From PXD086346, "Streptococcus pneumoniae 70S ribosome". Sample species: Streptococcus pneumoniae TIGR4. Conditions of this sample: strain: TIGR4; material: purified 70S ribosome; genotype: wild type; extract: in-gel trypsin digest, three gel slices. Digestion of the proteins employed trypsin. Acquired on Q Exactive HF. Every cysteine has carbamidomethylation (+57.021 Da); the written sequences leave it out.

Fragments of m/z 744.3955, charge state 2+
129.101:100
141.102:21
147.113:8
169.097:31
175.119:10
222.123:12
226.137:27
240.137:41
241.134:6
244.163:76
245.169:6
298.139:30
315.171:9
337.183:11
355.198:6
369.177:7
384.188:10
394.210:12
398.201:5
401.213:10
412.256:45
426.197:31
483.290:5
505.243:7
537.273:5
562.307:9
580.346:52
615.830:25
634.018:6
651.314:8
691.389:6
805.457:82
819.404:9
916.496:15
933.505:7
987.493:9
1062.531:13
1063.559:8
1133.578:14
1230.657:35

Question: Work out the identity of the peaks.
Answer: 129.10 (y1-H2O+); 805.46 (y8+); 244.16 (y2+); 580.35 (y6+); 412.26 (y4+); 240.14 (b2-H2O+); 1230.66 (y12+); 426.20 (internal PAEQ); 169.10 (internal PA); 298.14 (internal PAE); 615.83 (y12++); 141.10 (internal PA-CO); 916.50 (y9-NH3+); 1133.58 (y11+); 394.21 (internal PQPA); 337.18 (b3-H2O+); 987.49 (b9-H2O+); 651.31 (internal PAEQPQ); 147.11 (y1+); 933.51 (y9+); 691.39 (y7-NH3+); 355.20 (b3+); 537.27 (b5-H2O+); 483.29 (y5+)

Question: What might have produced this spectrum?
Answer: EKPAEQPQPAPAPK
Posterior probability: 0.99
Not ruled out: none close

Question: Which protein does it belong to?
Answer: Choline binding protein A (cbpA, A0A0H2US50), residues 441 to 454.